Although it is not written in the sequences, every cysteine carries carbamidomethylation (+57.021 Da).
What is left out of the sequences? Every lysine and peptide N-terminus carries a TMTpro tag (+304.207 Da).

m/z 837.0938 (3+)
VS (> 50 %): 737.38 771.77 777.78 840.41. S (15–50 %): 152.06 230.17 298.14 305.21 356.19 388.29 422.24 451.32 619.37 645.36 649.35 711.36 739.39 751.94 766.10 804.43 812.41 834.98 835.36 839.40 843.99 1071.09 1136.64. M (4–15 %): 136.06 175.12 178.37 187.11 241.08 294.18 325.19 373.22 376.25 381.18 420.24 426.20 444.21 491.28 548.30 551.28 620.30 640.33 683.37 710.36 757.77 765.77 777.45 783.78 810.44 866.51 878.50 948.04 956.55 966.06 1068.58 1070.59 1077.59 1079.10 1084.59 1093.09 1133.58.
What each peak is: y1 at 175.12, cleaved tag at 305.21, y3-17 at 356.19, y3 at 373.22, b1 at 420.24, b3-98 at 645.36, y14(2+) at 751.94, prec-98(3+) at 804.43, y16-98(2+) at 834.98, y8 at 866.51, y11 at 1136.64
Candidate sequences:
1) DRS[Phospho]PS[Phospho]PLRGNVVPSPLPTR [very strong]
PTMs: phosphorylation on S3 and phosphorylation on S5 | Formula: C96[13C]7H176N30[15N]2O36P2 | Monoisotopic mass: 2508.2576 Da | Precursor mass error: +0.8 ppm | Bond coverage: 6 of 18 | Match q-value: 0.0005 | Organism: Mus musculus

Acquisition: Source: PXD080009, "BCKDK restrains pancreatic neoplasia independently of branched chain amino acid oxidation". The biological material was derived from Mus musculus. Protein digestion was performed with trypsin. Instrument = Orbitrap Fusion Lumos; fragmentation = HCD.